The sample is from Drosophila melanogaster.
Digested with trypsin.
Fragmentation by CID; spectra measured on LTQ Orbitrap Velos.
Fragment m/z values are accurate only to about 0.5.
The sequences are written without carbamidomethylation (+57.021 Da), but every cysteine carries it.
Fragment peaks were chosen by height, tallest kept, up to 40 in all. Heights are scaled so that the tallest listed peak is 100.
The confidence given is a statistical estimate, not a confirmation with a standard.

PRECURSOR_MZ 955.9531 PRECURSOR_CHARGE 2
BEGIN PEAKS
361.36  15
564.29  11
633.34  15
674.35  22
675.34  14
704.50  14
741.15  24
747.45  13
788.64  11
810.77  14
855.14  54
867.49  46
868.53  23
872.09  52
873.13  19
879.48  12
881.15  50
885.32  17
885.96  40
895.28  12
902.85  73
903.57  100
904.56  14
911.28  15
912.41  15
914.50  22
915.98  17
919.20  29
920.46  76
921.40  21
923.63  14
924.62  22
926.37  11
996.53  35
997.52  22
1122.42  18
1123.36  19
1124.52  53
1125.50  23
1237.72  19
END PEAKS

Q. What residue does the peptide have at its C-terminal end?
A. The residue is arginine (R).

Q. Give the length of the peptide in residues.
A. Peptide length = 15 residues.

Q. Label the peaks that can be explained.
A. 361.36 [y2], 704.50 [y5], 867.49 [y6], 996.53 [y7], 1124.52 [y8], 1237.72 [y9], 741.15 [y11^2], 855.14 [y13^2], 674.35 [b6], 868.53 [y6+i], 997.52 [y7+i], 1125.50 [y8+i]

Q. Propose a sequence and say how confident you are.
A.
* SDLDDQLKEYITEWR (fairly confident)

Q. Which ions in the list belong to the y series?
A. y2, y5, y6, y7, y8, y9, y11 and y13.

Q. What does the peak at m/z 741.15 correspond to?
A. m/z: 741.15 | Ion: y11^2 | Description: the last 11 residues (DQLKEYITEWR), charge 2+

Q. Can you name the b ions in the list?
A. b6.